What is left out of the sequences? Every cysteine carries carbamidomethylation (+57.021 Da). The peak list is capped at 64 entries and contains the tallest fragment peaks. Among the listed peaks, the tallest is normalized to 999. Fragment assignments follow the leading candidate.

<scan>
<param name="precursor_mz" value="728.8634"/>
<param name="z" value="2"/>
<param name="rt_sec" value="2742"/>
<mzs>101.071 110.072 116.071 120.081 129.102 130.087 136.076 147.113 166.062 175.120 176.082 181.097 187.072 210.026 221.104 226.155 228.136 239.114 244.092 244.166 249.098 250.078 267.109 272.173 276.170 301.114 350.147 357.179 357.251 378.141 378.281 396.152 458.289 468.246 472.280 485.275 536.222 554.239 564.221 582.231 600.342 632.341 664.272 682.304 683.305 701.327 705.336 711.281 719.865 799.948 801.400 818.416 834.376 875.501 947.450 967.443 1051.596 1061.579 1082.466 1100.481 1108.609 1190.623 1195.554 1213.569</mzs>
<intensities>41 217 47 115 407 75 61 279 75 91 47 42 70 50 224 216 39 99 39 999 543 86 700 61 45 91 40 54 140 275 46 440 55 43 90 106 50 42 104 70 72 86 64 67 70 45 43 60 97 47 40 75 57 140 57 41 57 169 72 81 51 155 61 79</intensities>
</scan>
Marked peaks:
101.07,imm Q
110.07,imm H
120.08,imm F
129.10,y(1)-H2O
130.09,y(1)-NH3
147.11,y(1)
226.16,y(2)-H2O
239.11,a(2)
244.09,int. QD
244.17,y(2)
249.10,b(2)-H2O
267.11,b(2)
276.17,int. FK
357.18,int. QDL
357.25,y(3)
378.14,b(3)-H2O
396.15,b(3)
472.28,y(4)
485.28,int. KQDL
554.24,a(4)
564.22,b(4)-H2O
582.23,b(4)
600.34,y(5)
719.87,parent-H2O 2+
875.50,y(7)
967.44,b(7)-H2O
1061.58,y(8)
1082.47,b(8)-H2O
1100.48,b(8)
1190.62,y(9)
1195.55,b(9)-H2O
1213.57,b(9)
Suggested sequence: EHEWFKQDLPK (0.99)
Modified residues: none
Calculated monoisotopic mass: 1455.7147 Da
Matched intensity: 75%
Protein match: 5'-AMP-activated protein kinase catalytic subunit alpha-1 (PRKAA1, Q13131)
Residues: 275-285
Protein's organism: Homo sapiens
Precursor neutral mass: 1455.712 Da
Residues whose order the peaks leave open: E1-H2, F5-K6

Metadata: Sampled organism(s): Homo sapiens. The sample was digested using trypsin. Fragmentation = HCD.